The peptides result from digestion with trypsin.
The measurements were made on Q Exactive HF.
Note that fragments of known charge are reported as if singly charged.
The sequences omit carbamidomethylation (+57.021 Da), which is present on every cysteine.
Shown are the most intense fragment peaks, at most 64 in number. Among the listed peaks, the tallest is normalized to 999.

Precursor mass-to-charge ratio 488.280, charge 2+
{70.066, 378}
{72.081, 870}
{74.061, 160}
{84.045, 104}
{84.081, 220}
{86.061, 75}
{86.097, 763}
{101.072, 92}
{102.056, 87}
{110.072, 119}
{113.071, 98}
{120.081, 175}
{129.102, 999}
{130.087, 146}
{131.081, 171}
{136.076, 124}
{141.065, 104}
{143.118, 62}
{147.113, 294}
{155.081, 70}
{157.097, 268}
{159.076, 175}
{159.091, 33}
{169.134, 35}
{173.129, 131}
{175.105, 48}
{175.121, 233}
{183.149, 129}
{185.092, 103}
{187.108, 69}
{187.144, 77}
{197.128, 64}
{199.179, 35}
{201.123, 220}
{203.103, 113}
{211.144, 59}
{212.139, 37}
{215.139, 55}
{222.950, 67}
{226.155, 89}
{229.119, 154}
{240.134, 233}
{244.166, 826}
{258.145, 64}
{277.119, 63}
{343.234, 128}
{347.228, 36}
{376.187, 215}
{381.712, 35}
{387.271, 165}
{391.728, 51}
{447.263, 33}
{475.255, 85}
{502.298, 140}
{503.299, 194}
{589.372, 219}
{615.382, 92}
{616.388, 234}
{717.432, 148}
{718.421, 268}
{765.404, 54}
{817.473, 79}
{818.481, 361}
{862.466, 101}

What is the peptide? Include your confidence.
GTVEFVVPK
Est. probability: 99%

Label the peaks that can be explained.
{"y(1)": 147.113, "y(2)": 244.166, "y(3)": 343.234, "y(5)": 589.372, "y(6)": 718.421, "b(2)": 159.076, "b(3)": 258.145, "y(1)-H2O": 129.102, "y(1)-NH3": 130.087, "y(2)-H2O": 226.155, "b(2)-H2O": 141.065, "b(3)-H2O": 240.134, "a(2)": 131.081, "internal VEF": 376.187, "internal VEFV": 475.255, "Imm-P": 70.066, "Imm-V": 72.081, "Imm-T": 74.061, "Imm-E-H2O": 84.045, "Imm-K-NH3": 84.081, "Imm-E": 102.056, "Imm-F": 120.081}

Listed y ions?
y1, y2, y3, y5 and y6.

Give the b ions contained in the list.
b2 and b3.

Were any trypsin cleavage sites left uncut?
No missed cleavages.